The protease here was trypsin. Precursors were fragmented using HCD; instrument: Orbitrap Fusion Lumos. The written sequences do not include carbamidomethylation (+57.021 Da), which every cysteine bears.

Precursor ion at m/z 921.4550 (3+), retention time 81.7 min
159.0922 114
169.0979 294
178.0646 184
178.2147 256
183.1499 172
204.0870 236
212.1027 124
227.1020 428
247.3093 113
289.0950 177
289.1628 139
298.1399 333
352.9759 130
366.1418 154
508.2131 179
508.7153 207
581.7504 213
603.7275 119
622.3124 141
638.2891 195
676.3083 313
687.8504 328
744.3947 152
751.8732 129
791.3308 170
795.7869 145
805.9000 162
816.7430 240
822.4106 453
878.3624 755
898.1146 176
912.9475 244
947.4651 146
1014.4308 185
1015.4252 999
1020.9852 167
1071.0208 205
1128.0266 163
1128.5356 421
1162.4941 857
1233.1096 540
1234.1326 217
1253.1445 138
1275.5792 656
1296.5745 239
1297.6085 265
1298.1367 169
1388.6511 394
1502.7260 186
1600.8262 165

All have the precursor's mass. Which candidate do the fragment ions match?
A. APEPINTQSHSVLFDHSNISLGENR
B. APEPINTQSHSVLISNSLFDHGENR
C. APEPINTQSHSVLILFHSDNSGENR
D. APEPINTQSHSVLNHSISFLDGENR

Selected: C, APEPINTQSHSVLILFHSDNSGENR. b and y ions that find a matching peak: 12 for A, 15 for B, 22 for C and 12 for D.

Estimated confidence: confident
Ions assigned: 1015.43 = y(9)+, 1162.49 = y(10)+, 878.36 = y(8)+, 1275.58 = y(11)+, 1233.11 = y(22)++, 822.41 = y(22)+++, 227.10 = int(PE), 1128.54 = y(20)++ isotope, 1388.65 = y(12)+, 298.14 = b(3)+, 687.85 = b(13)++, 676.31 = y(6)+, 169.10 = b(2)+, 1297.61 = y(23)++, 912.95 = y(16)++, 581.75 = y(10)++, 508.72 = y(9)++ isotope, 1071.02 = y(19)++, 638.29 = y(11)++, 508.21 = y(9)++, 791.33 = y(7)+, 1600.83 = y(14)+, 1128.03 = y(20)++, 744.39 = b(14)++, 947.47 = y(17)-H2O++, 622.31 = b(6)+, 289.16 = y(2)+